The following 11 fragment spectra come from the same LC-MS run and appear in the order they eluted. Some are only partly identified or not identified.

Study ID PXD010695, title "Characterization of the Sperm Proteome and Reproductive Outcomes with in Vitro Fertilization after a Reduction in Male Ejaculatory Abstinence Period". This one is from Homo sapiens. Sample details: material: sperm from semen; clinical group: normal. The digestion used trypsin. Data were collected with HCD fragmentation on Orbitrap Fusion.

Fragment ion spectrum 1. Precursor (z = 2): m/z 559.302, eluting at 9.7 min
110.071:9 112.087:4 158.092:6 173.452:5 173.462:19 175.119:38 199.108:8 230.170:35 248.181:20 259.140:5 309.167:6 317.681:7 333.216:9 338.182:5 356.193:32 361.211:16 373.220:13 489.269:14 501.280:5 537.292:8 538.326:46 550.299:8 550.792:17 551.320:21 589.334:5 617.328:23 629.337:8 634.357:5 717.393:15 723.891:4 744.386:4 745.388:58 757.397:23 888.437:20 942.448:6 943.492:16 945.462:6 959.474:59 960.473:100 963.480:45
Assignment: (+229.16)-MQQQPTR (0.99)
PTMs: a TMT 6/10/11-plex tag on the N-terminus | Bonds covered: 5 of 6 | Organism: Homo sapiens | Observed mass: 1116.589 Da
Annotation: 112.087 (imm R-NH3) | 158.092 (y1-NH3) | 175.119 (y1) | 230.170 (tag ion) | 259.140 (y2-NH3) | 333.216 (a1) | 356.193 (y3-NH3) | 361.211 (b1) | 373.220 (y3) | 489.269 (b2) | 501.280 (y4) | 550.299 (precursor-H2O++) | 550.792 (precursor-NH3++) | 589.334 (a3) | 617.328 (b3) | 629.337 (y5) | 717.393 (a4) | 745.388 (b4) | 757.397 (y6) | 943.492 (b6)

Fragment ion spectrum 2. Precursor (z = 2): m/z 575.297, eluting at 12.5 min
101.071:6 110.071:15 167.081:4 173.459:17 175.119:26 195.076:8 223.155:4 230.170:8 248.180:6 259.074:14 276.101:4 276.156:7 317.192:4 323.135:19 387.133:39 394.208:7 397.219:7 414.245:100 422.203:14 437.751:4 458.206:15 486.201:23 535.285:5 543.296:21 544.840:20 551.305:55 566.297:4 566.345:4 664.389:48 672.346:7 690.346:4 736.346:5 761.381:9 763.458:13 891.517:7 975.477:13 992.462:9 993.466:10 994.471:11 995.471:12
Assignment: (+229.16)-GSVC(+57.02)GAVDR (0.80); else (+229.16)-GTAAC(+57.02)ADVR (0.10)
Observed mass: 1148.579 Da
Annotation under the best match: 175.119 (y1) | 230.170 (tag ion) | 566.297 (precursor-H2O++) | 672.346 (b5-H2O) | 690.346 (b5) | 761.381 (b6) | 975.477 (b8)

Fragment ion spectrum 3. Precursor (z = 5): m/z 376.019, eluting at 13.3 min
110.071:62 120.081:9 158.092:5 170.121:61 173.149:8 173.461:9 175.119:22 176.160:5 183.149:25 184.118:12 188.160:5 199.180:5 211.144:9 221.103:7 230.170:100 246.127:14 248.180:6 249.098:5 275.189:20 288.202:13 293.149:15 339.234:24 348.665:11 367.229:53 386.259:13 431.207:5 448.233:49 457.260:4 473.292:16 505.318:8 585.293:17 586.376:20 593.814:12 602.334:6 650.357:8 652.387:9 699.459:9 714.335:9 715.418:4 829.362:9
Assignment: (+229.16)-HPLIK(+229.16)DEHC(+57.02)IR (0.99)
PTMs: a TMT 6/10/11-plex tag on the N-terminus, a TMT 6/10/11-plex tag on K5 and carbamidomethylation on C9 | Bonds covered: 9 of 10 | Organism: Homo sapiens | Observed mass: 1875.059 Da
Annotation: 110.071 (imm H) | 158.092 (y1-NH3) | 175.119 (y1) | 183.149 (internal PL-CO) | 184.118 (b1++) | 211.144 (internal PL) | 230.170 (tag ion) | 288.202 (y2) | 293.149 (y4++) | 339.234 (a1) | 348.665 (y5-H2O++) | 367.229 (b1) | 431.207 (y3-NH3) | 448.233 (y3) | 473.292 (internal K(+229.16)D) | 585.293 (y4) | 586.376 (internal IK(+229.16)D) | 593.814 (y7++) | 602.334 (internal K(+229.16)DE) | 650.357 (y8++) | 699.459 (internal LIK(+229.16)D) | 714.335 (y5) | 715.418 (internal IK(+229.16)DE) | 829.362 (y6)

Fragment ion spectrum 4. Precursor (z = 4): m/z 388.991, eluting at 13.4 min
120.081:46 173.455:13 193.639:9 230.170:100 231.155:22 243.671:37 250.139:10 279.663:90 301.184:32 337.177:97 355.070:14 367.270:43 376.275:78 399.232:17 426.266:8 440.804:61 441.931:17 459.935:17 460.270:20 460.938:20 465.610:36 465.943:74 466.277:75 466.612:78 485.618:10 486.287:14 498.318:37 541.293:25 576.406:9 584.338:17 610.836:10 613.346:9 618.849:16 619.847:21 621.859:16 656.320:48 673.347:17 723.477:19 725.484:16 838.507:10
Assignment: (+229.16)-RGDDFK(+229.16)K(+229.16) (0.99)
PTMs: a TMT 6/10/11-plex tag on the N-terminus, a TMT 6/10/11-plex tag on K6 and a TMT 6/10/11-plex tag on K7 | Bonds covered: 5 of 6 | Organism: Homo sapiens | Observed mass: 1551.935 Da
Annotation: 120.081 (imm F) | 193.639 (b1++) | 230.170 (tag ion) | 279.663 (b3++) | 337.177 (b4++) | 367.270 (y2++) | 376.275 (y1) | 426.266 (b2-NH3) | 440.804 (y3++) | 498.318 (y4++) | 541.293 (b3-NH3) | 584.338 (y6++) | 656.320 (b4-NH3) | 673.347 (b4)

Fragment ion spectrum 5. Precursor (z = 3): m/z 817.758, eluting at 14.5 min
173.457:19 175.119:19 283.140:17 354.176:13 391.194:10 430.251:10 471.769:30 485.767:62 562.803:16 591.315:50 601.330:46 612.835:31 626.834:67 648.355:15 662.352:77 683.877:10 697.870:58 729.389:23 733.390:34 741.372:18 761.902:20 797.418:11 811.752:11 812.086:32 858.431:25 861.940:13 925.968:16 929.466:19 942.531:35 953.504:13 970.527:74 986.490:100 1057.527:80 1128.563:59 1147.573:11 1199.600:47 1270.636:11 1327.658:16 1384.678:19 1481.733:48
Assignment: (+229.16)-RGPSAGSQPGGAAAAGAEQPLSER (0.99)
PTMs: a TMT 6/10/11-plex tag on the N-terminus | Bonds covered: 14 of 23 | Organism: Homo sapiens | Observed mass: 2450.252 Da
Annotation: 175.119 (y1) | 283.140 (internal QPG) | 354.176 (internal PGGAA) | 391.194 (y3) | 485.767 (b8++) | 562.803 (b10++) | 591.315 (b11++) | 601.330 (y5) | 626.834 (b12++) | 662.352 (b13++) | 697.870 (b14++) | 729.389 (y6) | 733.390 (b15++) | 741.372 (y16++) | 761.902 (b16++) | 797.418 (b17++) | 811.752 (precursor-H2O+++) | 812.086 (precursor-NH3+++) | 858.431 (y7) | 861.940 (b18++) | 925.968 (b19++) | 929.466 (y8) | 942.531 (a8) | 953.504 (b8-NH3) | 970.527 (b8) | 986.490 (y9) | 1057.527 (y10) | 1128.563 (y11) | 1199.600 (y12) | 1270.636 (y13) | 1327.658 (y14) | 1384.678 (y15) | 1481.733 (y16)

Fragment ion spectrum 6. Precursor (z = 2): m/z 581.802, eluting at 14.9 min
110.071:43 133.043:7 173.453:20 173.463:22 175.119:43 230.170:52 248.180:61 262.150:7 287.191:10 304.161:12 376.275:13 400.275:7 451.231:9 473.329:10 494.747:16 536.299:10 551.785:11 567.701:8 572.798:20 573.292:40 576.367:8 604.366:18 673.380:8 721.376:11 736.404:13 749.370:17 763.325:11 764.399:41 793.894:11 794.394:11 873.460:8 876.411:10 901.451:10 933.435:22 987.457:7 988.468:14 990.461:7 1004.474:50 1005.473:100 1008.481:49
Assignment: (+229.16)-GLGFC(+57.02)HSR (0.99)
PTMs: a TMT 6/10/11-plex tag on the N-terminus and carbamidomethylation on C5 | Bonds covered: 6 of 7 | Organism: Homo sapiens | Observed mass: 1161.589 Da
Annotation: 110.071 (imm H) | 133.043 (imm C(cam)) | 175.119 (y1) | 230.170 (tag ion) | 262.150 (y2) | 287.191 (b1) | 400.275 (b2) | 451.231 (b6++) | 494.747 (b7++) | 572.798 (precursor-H2O++) | 573.292 (precursor-NH3++) | 576.367 (a4) | 604.366 (b4) | 736.404 (a5) | 763.325 (y6) | 764.399 (b5) | 873.460 (a6) | 876.411 (y7) | 901.451 (b6)

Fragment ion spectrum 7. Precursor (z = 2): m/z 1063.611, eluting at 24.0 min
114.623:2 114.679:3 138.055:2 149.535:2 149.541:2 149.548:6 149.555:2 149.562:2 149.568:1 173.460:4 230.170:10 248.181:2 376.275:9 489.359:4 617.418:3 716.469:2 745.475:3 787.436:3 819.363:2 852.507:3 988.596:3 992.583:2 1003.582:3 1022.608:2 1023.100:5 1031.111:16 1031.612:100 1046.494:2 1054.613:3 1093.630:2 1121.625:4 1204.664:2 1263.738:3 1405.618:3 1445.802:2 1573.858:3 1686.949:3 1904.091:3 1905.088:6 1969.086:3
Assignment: (+229.16)-EK(+229.16)FEEM(+15.99)IQQIK(+229.16) (0.90)
PTMs: a TMT 6/10/11-plex tag on the N-terminus, a TMT 6/10/11-plex tag on K2, oxidation on M6 and a TMT 6/10/11-plex tag on K11 | Bonds covered: 7 of 10 | Organism: Homo sapiens | Observed mass: 2125.207 Da
Annotation: 230.170 (tag ion) | 376.275 (y1) | 489.359 (y2) | 617.418 (y3) | 716.469 (b2) | 745.475 (y4) | 992.583 (b4) | 1031.612 (precursor-CH4SO++) | 1054.613 (precursor-H2O++) | 1093.630 (a5) | 1121.625 (b5) | 1204.664 (b6-CH4SO) | 1445.802 (b8-CH4SO) | 1573.858 (b9-CH4SO) | 1686.949 (b10-CH4SO)

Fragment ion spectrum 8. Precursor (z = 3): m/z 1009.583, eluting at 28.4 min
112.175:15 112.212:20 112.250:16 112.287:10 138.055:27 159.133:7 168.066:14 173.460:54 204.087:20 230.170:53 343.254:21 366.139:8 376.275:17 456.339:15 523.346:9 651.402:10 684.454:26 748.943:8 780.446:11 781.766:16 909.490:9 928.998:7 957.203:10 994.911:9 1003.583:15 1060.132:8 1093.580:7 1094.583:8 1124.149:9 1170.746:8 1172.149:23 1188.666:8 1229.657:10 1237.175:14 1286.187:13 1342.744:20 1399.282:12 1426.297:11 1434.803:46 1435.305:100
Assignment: (+229.16)-IIIDK(+229.16)EYYYTK(+229.16)EEQFK(+229.16) (0.99)
PTMs: a TMT 6/10/11-plex tag on the N-terminus, a TMT 6/10/11-plex tag on K5, a TMT 6/10/11-plex tag on K11 and a TMT 6/10/11-plex tag on K16 | Bonds covered: 11 of 15 | Organism: Homo sapiens | Observed mass: 3025.727 Da
Annotation: 230.170 (tag ion) | 343.254 (b1) | 376.275 (y1) | 456.339 (b2) | 523.346 (y2) | 651.402 (y3) | 684.454 (b4) | 748.943 (b8++) | 780.446 (y4) | 909.490 (y5) | 928.998 (y10++) | 1003.583 (precursor-H2O+++) | 1124.149 (b12++) | 1170.746 (b6) | 1172.149 (y12++) | 1188.666 (b13++) | 1229.657 (y13++) | 1342.744 (y15++)

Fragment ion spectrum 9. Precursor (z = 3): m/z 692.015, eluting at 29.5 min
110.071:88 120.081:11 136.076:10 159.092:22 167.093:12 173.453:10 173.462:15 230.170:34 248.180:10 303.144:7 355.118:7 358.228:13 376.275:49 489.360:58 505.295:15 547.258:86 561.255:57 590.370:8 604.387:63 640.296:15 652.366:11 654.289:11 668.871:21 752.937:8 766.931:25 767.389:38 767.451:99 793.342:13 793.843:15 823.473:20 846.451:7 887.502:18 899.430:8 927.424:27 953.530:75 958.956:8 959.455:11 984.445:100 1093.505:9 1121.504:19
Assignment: (+229.16)-QFFDC(+57.02)GHWYDLK(+229.16) (0.99)
PTMs: a TMT 6/10/11-plex tag on the N-terminus, carbamidomethylation on C5 and a TMT 6/10/11-plex tag on K12 | Bonds covered: 11 of 11 | Organism: Homo sapiens | Observed mass: 2073.023 Da
Annotation: 110.071 (imm H) | 120.081 (imm F) | 136.076 (imm Y) | 159.092 (imm W) | 230.170 (tag ion) | 355.118 (internal C(+57.02)GH) | 358.228 (b1) | 376.275 (y1) | 489.360 (y2) | 505.295 (b2) | 561.255 (b7++) | 604.387 (y3) | 652.366 (b3) | 654.289 (b8++) | 767.389 (b4) | 767.451 (y4) | 793.342 (b10++) | 793.843 (b10++ isotope) | 899.430 (a5) | 927.424 (b5) | 953.530 (y5) | 984.445 (b6) | 1093.505 (a7) | 1121.504 (b7)

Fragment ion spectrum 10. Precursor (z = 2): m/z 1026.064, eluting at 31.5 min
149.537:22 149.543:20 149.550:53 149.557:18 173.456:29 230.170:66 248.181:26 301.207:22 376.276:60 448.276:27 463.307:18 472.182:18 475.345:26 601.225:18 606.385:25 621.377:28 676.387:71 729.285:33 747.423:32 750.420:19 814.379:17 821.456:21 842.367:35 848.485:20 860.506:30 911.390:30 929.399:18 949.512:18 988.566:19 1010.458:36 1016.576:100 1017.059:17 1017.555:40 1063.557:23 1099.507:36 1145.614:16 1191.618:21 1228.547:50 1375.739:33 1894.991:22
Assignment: (+229.16)-AFLDALQNQAEASSK(+229.16) (0.99)
PTMs: a TMT 6/10/11-plex tag on the N-terminus and a TMT 6/10/11-plex tag on K15 | Bonds covered: 12 of 14 | Organism: Homo sapiens | Observed mass: 2050.113 Da
Annotation: 230.170 (tag ion) | 301.207 (b1) | 376.276 (y1) | 448.276 (b2) | 463.307 (y2) | 621.377 (y4) | 676.387 (b4) | 747.423 (b5) | 750.420 (y5) | 821.456 (y6) | 860.506 (b6) | 949.512 (y7) | 988.566 (b7) | 1017.059 (precursor-H2O++) | 1017.555 (precursor-NH3++) | 1063.557 (y8) | 1191.618 (y9) | 1375.739 (y11)

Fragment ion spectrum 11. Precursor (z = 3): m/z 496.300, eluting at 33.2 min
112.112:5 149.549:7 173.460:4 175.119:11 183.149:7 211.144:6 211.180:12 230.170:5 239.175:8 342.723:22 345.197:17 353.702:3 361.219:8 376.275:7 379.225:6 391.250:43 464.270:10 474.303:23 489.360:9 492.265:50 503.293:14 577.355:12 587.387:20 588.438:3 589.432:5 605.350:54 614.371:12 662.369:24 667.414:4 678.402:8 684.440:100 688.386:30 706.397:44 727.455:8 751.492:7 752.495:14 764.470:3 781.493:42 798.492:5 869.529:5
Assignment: (+229.16)-DFLTPPLLSVR (0.99)
PTMs: a TMT 6/10/11-plex tag on the N-terminus | Bonds covered: 9 of 10 | Organism: Homo sapiens | Observed mass: 1485.878 Da
Annotation: 175.119 (y1) | 183.149 (internal PL-CO) | 211.144 (internal PL) | 230.170 (tag ion) | 342.723 (y6++) | 345.197 (b1) | 361.219 (y3) | 391.250 (y7++) | 464.270 (a2) | 474.303 (y4) | 492.265 (b2) | 577.355 (a3) | 587.387 (y5) | 605.350 (b3) | 667.414 (y6-NH3) | 678.402 (a4) | 684.440 (y6) | 688.386 (b4-H2O) | 706.397 (b4) | 764.470 (y7-NH3) | 781.493 (y7)